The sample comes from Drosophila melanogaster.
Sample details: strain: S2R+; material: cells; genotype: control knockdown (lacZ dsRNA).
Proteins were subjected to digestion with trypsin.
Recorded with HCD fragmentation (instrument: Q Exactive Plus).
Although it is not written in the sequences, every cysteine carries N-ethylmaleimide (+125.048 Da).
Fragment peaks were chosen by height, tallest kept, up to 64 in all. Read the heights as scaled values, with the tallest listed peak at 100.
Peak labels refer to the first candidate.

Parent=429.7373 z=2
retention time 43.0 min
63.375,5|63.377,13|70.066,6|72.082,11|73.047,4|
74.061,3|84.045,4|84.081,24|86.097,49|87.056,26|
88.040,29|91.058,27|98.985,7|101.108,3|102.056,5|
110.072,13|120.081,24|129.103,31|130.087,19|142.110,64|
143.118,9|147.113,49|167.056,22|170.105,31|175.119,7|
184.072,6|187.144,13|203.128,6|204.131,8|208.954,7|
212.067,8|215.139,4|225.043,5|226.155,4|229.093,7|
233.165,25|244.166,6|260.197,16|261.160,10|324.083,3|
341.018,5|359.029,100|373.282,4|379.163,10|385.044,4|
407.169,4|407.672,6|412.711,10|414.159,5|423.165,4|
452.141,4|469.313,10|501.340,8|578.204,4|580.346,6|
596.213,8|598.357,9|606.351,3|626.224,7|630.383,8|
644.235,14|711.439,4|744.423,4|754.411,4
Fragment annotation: 147.113: y1 +K, 260.197: y2 +L, 373.282: y3 +L, 501.340: y4 +Q, 630.383: y5 +E, 744.423: y6 +N, 229.093: b2 +NN, 129.103: y1-H2O, 130.087: y1-NH3, 212.067: b2-NH3, 87.056: a1, 84.045: E-H2O immonium, 84.081: K-NH3 immonium, 86.097: L/I immonium, 101.108: K immonium, 102.056: E immonium
Rank 1: NNEQLLK (confident, 99%)
Chemical formula: C36H63N11O13
Mass error: -0.7 ppm
Share of listed intensity explained: 31%
Cleavages seen: 6 of 6
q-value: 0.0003
Protein match: Nucleoprotein TPR (Mgtor, A1Z8P9)
Residues: 1200-1206
Species: Drosophila melanogaster
Precursor neutral mass: 857.460 Da